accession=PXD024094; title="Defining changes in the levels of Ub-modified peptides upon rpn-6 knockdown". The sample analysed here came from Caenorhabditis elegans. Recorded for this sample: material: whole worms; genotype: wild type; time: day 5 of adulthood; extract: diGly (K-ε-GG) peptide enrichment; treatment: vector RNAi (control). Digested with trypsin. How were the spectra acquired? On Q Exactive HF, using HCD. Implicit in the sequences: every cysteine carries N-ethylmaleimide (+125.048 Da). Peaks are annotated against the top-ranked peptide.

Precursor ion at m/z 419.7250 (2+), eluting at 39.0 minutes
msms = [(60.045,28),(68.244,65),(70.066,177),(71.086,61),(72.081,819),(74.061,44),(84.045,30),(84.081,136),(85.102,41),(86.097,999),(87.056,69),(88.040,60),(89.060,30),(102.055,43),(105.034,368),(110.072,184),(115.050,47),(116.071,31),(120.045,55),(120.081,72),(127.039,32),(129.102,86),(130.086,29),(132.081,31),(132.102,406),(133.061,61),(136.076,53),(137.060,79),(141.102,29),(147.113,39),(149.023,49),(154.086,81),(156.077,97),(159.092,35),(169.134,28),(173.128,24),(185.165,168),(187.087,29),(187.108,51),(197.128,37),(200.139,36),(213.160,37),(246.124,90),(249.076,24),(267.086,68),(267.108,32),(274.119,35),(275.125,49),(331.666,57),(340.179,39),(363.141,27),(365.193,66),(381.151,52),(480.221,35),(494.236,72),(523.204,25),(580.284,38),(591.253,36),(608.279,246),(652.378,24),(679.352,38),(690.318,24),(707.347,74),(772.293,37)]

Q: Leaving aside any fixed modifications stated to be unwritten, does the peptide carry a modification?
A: Nope.

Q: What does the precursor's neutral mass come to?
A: The neutral mass is 837.435 Da, from (m/z − 1.00728) × 2.

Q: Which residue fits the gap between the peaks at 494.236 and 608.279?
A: For a gap of 114.043, the match is asparagine (N), with residue mass 114.043.

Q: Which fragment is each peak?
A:
mz,ion
72.081,immonium V
84.045,immonium E-18
86.097,immonium L/I
87.056,a1
102.055,immonium E
110.072,immonium H
132.102,y1
200.139,a2
213.160,y2-18
267.108,int. HE
363.141,int. HEN-18
365.193,b3
381.151,int. HEN
480.221,int. HENV
494.236,b4
580.284,a5
591.253,b5-17
608.279,b5
679.352,a6
690.318,b6-17
707.347,b6

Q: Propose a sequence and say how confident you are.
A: NIHENVL, 0.85

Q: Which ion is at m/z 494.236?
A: Ion: b4. m/z: 494.236. Corresponds to the first 4 residues (NIHE), charge 1+.

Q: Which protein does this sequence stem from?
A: DUF19 domain-containing protein (CELE_F55B11.2, O17891), residues 144 to 150.

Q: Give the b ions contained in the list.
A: b3, b4, b5 and b6.

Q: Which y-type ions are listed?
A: y1.